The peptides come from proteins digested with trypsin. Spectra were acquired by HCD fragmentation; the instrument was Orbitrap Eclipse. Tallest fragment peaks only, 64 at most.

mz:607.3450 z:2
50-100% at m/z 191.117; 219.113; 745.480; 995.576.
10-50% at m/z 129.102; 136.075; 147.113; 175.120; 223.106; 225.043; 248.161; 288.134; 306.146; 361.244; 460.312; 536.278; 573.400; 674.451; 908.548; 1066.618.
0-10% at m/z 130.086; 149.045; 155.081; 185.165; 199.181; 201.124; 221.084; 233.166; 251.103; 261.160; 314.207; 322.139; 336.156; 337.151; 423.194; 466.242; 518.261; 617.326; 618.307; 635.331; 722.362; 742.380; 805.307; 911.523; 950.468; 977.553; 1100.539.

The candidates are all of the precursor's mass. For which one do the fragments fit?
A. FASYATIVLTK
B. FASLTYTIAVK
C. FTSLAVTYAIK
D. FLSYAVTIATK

Option A: FASYATIVLTK.

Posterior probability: 0.99
Ion assignments:
  147.113 y(1)
  248.161 y(2)
  361.244 y(3)
  460.312 y(4)
  573.400 y(5)
  674.451 y(6)
  745.480 y(7)
  908.548 y(8)
  995.576 y(9)
  1066.618 y(10)
  219.113 b(2)
  306.146 b(3)
  129.102 y(1)-H2O
  130.086 y(1)-NH3
  977.553 y(9)-H2O
  288.134 b(3)-H2O
  191.117 a(2)
  223.106 int(SY-CO)
  251.103 int(SY)
  314.207 int(TIV)
  322.139 int(ASY)
  336.156 int(YAT)
  136.075 immonium Y